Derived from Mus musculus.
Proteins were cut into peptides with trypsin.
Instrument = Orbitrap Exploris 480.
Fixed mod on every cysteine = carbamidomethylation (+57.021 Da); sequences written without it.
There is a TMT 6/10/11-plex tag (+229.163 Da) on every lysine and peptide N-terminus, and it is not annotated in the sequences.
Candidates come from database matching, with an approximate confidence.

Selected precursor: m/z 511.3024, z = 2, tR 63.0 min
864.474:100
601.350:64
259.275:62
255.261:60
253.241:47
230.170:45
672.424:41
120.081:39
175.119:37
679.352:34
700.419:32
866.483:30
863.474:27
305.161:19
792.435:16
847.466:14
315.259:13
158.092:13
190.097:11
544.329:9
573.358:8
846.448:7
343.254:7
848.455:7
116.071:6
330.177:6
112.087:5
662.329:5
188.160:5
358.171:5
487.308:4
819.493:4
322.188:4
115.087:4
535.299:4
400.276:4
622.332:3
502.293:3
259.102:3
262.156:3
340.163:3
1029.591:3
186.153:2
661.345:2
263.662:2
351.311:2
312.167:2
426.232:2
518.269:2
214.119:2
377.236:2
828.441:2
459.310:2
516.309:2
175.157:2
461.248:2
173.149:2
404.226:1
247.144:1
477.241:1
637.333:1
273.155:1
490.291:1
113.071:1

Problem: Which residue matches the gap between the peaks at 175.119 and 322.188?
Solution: Observed 147.069, residue mass 147.068, matched to phenylalanine (F).

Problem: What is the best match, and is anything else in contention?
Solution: IGSGGVFR (99%)

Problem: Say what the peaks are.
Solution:
175.119 → y1
322.188 → y2
535.299 → y5
622.332 → y6
679.352 → y7
343.254 → b1
400.276 → b2
487.308 → b3
544.329 → b4
601.350 → b5
700.419 → b6
158.092 → y1-NH3
305.161 → y2-NH3
404.226 → y3-NH3
461.248 → y4-NH3
518.269 → y5-NH3
661.345 → y7-H2O
662.329 → y7-NH3
315.259 → a1
459.310 → a3
573.358 → a5
672.424 → a6
502.293 → parent-H2O^2
214.119 → GGV internal
259.102 → GSGG internal
112.087 → immonium R-NH3
120.081 → immonium F
230.170 → whole tag

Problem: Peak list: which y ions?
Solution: y1, y2, y5, y6 and y7.

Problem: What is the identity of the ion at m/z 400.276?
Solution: At m/z 400.276 the ion is b2, which denotes the first 2 residues (IG), charge 1+.